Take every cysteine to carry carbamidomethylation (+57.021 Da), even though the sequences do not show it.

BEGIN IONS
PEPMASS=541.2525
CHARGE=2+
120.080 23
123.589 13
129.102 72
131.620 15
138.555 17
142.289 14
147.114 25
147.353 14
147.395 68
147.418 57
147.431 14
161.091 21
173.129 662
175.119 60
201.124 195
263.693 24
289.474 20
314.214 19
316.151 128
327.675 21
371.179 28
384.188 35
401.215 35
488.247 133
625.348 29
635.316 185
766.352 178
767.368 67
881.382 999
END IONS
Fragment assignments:
y7 881.38
a2 173.13
b2 201.12
y5 635.32
y6 766.35
y4 488.25
b3 316.15
y1 175.12
y3-NH3 384.19
y3 401.22
imm. F 120.08
Best candidate: TVDMFSPER
Match probability: 0.99
Modified residues: none
Chemical formula: C46H72N12O16S
Calculated monoisotopic mass: 1080.4910 Da
Error: -0.5 ppm
Bond coverage: 6 of 8
From protein: Splicing factor, arginine/serine-rich 15 isoform X1 (LOC113505932, A0A7E5WVQ1)
Location: 1389-1397
Organism: Trichoplusia ni
Neutral mass: 1080.490 Da
Residues the ladder does not order: T1-V2, P7-E8

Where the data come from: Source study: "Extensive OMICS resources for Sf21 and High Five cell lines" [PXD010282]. The study's record names Spodoptera frugiperda and Trichoplusia ni. Recorded for this sample: strain: High Five; material: cells; extract: tryptic peptides, high pH reversed-phase prefractionated; method: MaxQuant Andromeda peak list, HCD FTMS. Digestion: trypsin. Fragment peaks have been charge-reduced to 1+ wherever their charge could be determined.